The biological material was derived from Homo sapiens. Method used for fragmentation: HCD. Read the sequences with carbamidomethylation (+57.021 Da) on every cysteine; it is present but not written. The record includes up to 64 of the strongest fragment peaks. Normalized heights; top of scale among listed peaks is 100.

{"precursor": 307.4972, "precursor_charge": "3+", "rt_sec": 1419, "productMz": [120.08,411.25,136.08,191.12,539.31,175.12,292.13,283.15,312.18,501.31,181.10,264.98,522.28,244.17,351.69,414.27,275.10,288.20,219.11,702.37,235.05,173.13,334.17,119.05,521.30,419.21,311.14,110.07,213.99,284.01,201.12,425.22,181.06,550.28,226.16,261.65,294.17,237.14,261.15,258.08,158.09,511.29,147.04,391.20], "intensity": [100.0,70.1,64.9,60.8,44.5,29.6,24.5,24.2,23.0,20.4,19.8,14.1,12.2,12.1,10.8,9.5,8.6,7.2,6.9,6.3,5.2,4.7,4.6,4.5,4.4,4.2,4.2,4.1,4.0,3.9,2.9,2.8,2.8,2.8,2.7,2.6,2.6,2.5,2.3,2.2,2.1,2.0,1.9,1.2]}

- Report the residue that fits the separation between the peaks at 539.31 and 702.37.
  The gap comes to 163.06. The residue that fits is tyrosine (Y), residue mass 163.06.

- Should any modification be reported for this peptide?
  The answer is no.

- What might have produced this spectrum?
  AFYQVHR, 0.99

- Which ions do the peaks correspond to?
  - 110.07: immonium H
- 120.08: immonium F
- 136.08: immonium Y
- 158.09: y1-NH3
- 175.12: y1
- 191.12: a2
- 219.11: b2
- 237.14: internal VH
- 261.65: y4-NH3++
- 283.15: internal FY-CO
- 292.13: internal YQ
- 294.17: y2-H2O
- 311.14: internal FY
- 312.18: y2
- 351.69: y5++
- 391.20: internal YQV
- 411.25: y3
- 425.22: y6++
- 521.30: y4-H2O
- 522.28: y4-NH3
- 539.31: y4
- 702.37: y5

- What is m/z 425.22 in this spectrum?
  The peak at m/z 425.22 comes from y6++, that is, the last 6 residues (FYQVHR), charge 2+.

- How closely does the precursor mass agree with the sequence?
  Error in ppm: +3.6 (calculated m/z 307.4961).

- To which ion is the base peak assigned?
  It is immonium F at m/z 120.08: the immonium ion of phenylalanine.

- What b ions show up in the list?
  b2.